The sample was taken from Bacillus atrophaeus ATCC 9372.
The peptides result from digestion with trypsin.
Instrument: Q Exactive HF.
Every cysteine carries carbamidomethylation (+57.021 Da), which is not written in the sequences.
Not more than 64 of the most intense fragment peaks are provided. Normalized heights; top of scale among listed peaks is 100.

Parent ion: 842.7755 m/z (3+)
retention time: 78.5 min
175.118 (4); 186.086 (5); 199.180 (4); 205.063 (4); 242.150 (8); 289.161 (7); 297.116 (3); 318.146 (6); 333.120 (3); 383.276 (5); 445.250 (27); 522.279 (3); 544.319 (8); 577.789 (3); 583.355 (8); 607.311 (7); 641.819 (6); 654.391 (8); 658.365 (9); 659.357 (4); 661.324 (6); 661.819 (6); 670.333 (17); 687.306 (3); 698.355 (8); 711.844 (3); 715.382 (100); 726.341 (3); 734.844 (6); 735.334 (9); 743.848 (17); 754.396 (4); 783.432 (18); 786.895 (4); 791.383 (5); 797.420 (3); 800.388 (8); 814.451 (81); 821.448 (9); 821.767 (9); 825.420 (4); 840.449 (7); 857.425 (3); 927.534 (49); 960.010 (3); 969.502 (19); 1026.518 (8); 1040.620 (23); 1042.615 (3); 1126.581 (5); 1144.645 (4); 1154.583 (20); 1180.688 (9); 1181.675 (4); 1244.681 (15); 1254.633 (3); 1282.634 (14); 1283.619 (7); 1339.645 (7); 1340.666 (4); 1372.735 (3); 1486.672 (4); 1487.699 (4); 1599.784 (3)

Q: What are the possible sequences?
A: LLRAEAEGEGQQGM(ox)LLVGNVGVNR - 0.99

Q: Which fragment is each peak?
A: {"y1": 175.118, "int GQ": 186.086, "a2": 199.180, "int GM(ox)": 205.063, "y2": 289.161, "int GM(ox)L": 318.146, "int QGM(ox)": 333.120, "b3": 383.276, "y4": 445.250, "y5": 544.319, "b11 2+": 577.789, "b5": 583.355, "b12 2+": 641.819, "b6": 654.391, "y6": 658.365, "b13-H2O 2+": 661.324, "b13-NH3 2+": 661.819, "b13 2+": 670.333, "y7-NH3": 698.355, "y7": 715.382, "b14-H2O 2+": 734.844, "b14-NH3 2+": 735.334, "b14 2+": 743.848, "b7": 783.432, "b15-H2O 2+": 791.383, "y8-NH3": 797.420, "b15 2+": 800.388, "y8": 814.451, "b8": 840.449, "y9": 927.534, "b9": 969.502, "b10": 1026.518, "y10": 1040.620, "a11": 1126.581, "b11": 1154.583, "y12": 1244.681, "a12": 1254.633, "b12": 1282.634, "b13": 1339.645, "y13": 1372.735, "b15": 1599.784}

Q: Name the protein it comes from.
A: Cell wall hydrolase (BATR1942_19960, A0ABM5M444), residues 17 to 40.

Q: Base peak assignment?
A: m/z: 715.382 | Ion: y7 | Description: the last 7 residues (GNVGVNR), charge 1+

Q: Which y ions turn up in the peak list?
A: y1, y2, y4, y5, y6, y7, y8, y9, y10, y12 and y13.